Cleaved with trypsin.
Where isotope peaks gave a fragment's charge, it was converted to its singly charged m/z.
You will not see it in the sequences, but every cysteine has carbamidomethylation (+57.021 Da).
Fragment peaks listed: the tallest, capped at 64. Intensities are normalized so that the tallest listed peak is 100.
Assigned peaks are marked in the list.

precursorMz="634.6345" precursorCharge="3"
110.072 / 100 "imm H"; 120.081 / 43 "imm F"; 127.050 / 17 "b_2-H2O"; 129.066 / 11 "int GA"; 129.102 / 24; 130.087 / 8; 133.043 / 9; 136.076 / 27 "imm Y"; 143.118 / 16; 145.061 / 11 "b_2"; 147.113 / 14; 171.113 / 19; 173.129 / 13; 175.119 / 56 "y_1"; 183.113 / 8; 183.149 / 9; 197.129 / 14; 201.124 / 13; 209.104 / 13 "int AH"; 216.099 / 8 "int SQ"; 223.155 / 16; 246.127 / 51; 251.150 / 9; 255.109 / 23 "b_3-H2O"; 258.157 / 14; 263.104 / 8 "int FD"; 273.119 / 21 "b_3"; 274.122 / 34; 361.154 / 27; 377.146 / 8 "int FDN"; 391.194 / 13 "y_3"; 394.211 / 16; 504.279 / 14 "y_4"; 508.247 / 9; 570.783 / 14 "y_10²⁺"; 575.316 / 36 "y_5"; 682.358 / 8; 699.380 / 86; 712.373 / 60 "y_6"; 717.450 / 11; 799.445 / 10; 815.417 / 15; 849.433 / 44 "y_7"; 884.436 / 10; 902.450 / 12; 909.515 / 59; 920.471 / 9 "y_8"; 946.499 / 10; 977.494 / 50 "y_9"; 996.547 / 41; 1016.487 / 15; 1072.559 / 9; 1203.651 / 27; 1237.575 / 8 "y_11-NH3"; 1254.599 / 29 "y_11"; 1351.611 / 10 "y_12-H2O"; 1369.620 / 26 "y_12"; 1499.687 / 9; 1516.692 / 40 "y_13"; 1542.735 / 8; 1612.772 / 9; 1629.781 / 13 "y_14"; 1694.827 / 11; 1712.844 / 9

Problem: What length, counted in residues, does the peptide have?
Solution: It contains 17 residues.

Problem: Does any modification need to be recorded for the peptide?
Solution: No modifications to list.

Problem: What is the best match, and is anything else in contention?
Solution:
* GSQLFDNYGAHHALTDR, probability 99%

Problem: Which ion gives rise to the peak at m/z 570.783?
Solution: It is y_10²⁺ at m/z 570.783: the last 10 residues (YGAHHALTDR), charge 2+.

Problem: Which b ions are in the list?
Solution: b2 and b3.